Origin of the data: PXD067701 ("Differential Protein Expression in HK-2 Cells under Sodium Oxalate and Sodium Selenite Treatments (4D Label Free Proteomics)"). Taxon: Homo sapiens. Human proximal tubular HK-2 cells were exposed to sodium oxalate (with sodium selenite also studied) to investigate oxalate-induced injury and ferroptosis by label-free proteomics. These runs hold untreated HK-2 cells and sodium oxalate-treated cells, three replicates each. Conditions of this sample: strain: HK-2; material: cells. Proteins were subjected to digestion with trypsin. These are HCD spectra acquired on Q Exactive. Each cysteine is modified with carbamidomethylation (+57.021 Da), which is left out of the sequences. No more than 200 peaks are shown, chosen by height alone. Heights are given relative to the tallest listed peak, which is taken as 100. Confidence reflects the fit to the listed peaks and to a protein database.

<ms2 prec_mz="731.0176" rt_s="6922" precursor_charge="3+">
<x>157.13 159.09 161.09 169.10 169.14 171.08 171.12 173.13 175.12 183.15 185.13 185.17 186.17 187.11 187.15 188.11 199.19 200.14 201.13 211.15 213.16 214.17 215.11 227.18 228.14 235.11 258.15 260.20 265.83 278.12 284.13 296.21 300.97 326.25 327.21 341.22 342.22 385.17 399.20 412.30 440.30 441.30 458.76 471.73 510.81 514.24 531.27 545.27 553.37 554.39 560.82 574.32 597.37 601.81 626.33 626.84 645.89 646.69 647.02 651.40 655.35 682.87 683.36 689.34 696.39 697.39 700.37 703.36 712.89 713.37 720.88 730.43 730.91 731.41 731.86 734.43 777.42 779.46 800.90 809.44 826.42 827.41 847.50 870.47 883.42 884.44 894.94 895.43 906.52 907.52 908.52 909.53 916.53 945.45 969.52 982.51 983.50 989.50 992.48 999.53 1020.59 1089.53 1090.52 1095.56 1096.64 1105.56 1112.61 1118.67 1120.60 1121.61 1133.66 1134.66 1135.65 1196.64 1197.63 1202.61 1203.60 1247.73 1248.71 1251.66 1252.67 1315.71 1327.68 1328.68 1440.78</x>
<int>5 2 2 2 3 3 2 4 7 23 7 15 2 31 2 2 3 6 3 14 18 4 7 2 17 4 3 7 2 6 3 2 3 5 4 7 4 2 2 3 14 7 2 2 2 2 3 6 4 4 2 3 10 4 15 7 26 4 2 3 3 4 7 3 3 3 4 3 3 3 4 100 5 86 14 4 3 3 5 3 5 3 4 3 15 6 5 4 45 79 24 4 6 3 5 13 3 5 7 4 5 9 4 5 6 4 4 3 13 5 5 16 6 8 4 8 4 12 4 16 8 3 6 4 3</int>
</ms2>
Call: DVSTGMCLMTLVGHDNWVR
Estimated confidence: 90%
Modified residues: only the fixed ones | Cleavages seen: 14 of 18 | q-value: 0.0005 | Protein match: Platelet-activating factor acetylhydrolase IB subunit beta (PAFAH1B1, P43034) | Position in protein: 324-342 | Measured neutral mass: 2190.031 Da | Order not fixed by the main ion series: D1-V2, G5-M6, N16-V18
Peak identities: W immonium (159.09) | y1 (175.12) | a2 (187.11) | a2 iso1 (188.11) | b2 (215.11) | b3-H2O (284.13) | y4 (574.32) | y11-H2O++ (655.35) | y5 (689.34) | y12++ (720.88) | y13++ (800.90) | y6 (826.42) | y7 (883.42) | y15++ (894.94) | y16++ (945.45) | y8 (982.51) | y8 iso1 (983.50) | y9 (1095.56) | y10 (1196.64) | y11 (1327.68) | y11 iso1 (1328.68) | y12 (1440.78)